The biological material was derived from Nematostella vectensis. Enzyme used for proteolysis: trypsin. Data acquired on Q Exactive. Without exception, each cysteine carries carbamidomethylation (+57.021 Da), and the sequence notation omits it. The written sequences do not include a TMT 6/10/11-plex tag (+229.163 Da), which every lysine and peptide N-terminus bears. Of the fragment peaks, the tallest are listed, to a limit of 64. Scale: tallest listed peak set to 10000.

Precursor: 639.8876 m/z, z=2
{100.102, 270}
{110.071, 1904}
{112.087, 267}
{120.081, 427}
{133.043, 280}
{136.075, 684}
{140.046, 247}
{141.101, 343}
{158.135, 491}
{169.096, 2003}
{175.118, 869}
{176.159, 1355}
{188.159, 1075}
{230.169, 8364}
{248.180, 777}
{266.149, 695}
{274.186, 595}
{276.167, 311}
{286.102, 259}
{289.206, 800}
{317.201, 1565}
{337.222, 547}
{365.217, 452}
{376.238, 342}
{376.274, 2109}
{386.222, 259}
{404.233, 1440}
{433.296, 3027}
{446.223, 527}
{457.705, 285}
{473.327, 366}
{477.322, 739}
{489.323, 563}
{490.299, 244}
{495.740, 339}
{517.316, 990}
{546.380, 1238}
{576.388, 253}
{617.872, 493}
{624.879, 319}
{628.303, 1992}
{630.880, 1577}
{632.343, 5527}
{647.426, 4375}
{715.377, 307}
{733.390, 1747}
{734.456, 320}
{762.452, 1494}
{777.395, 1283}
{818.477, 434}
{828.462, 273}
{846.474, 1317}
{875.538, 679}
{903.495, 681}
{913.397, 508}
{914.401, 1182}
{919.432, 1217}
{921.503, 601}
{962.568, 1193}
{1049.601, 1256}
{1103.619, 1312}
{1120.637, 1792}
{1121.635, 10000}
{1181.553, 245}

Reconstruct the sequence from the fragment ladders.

The precursor at m/z 639.8876, charge 2+, has a neutral mass of 1277.761 Da.

y series, reading in from the C-terminus, initial value water plus a proton (19.018):
y1 376.274: +357.256 = K(+229.16)
y2 433.296: +57.022 = G
y3 546.380: +113.084 = L/I
y4 647.426: +101.046 = T
y5 762.452: +115.026 = D
y6 875.538: +113.086 = L/I
y7 962.568: +87.030 = S
Difference between MH+ and the last y ion: 316.20 = S with the terminal +229.16

b series read N-terminus first; origin at a proton (1.007):
b1 317.201: +316.194 = S with the terminal +229.16
b2 404.233: +87.032 = S
b3 517.316: +113.083 = L/I
b4 632.343: +115.027 = D
b5 733.390: +101.047 = T
b6 846.474: +113.084 = L/I
b7 903.495: +57.021 = G
Last b ion to whole peptide (MH+, less water): 357.26 = K(+229.16)

The spectrum matches SSLDTLGK, whose calculated mass is 1277.760 Da. Telling L from I takes more than these masses.

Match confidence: 99%
Ions assigned: 376.274: y1 +K; 433.296: y2 +G; 546.380: y3 +L; 647.426: y4 +T; 762.452: y5 +D; 875.538: y6 +L; 962.568: y7 +S; 317.201: b1 +S; 404.233: b2 +S; 517.316: b3 +L; 632.343: b4 +D; 733.390: b5 +T; 846.474: b6 +L; 903.495: b7 +G; 386.222: b2-H2O; 715.377: b5-H2O; 828.462: b6-H2O; 289.206: a1; 376.238: a2; 489.323: a3; 818.477: a6; 630.880: precursor-H2O²⁺; 230.169: cleaved tag